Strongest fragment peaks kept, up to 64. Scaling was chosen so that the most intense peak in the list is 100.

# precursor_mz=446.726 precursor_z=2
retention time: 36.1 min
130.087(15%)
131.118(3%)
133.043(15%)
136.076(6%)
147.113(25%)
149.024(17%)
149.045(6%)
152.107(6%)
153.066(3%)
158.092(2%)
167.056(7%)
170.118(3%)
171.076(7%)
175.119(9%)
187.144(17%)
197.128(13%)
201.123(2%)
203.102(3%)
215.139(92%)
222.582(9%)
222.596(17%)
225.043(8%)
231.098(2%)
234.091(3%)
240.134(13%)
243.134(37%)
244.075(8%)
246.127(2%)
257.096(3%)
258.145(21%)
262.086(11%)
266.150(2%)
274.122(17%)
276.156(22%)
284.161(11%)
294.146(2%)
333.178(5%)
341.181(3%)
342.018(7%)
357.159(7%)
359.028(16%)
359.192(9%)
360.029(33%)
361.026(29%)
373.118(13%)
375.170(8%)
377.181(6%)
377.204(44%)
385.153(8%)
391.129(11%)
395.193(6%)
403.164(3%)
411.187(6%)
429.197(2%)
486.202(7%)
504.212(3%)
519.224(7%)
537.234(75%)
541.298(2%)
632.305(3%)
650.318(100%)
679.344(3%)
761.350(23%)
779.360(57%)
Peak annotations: 147.113 y1, 276.156 y2, 377.204 y3, 537.234 y4, 650.318 y5, 779.360 y6, 243.134 b2, 130.087 y1-NH3, 258.145 y2-H2O, 359.192 y3-H2O, 519.224 y4-H2O, 632.305 y5-H2O, 761.350 y6-H2O, 215.139 a2, 203.102 int. TE-CO, 231.098 int. TE, 234.091 int. C(+57.02)T-CO, 244.075 int. C(+57.02)T-H2O, 246.127 int. IC(+57.02)-CO, 262.086 int. C(+57.02)T, 274.122 int. IC(+57.02), 357.159 int. IC(+57.02)T-H2O, 373.118 int. C(+57.02)TE-H2O, 375.170 int. IC(+57.02)T, 385.153 int. EIC(+57.02)-H2O, 391.129 int. C(+57.02)TE, 403.164 int. EIC(+57.02), 504.212 int. EIC(+57.02)T, 133.043 Imm-C(cam)
Peptide: LEIC(+57.02)TEK
Certainty: 0.99
PTMs: carbamidomethylation on C4
Elemental formula: C37H65N9O14S
Calculated mass: 891.4372 Da
Bond coverage: 6 of 6
From protein: glycerate dehydrogenase (KK1_008367, A0A151TQ93)
Residues: 40-46

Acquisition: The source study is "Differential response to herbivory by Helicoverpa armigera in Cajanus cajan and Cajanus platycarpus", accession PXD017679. The sample analysed here came from Cajanus cajan. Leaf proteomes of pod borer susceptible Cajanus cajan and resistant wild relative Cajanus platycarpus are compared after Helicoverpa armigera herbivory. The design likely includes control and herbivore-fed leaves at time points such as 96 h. Sample conditions: material: leaf. The enzyme used for digestion was trypsin. The peptides were measured on Q Exactive HF.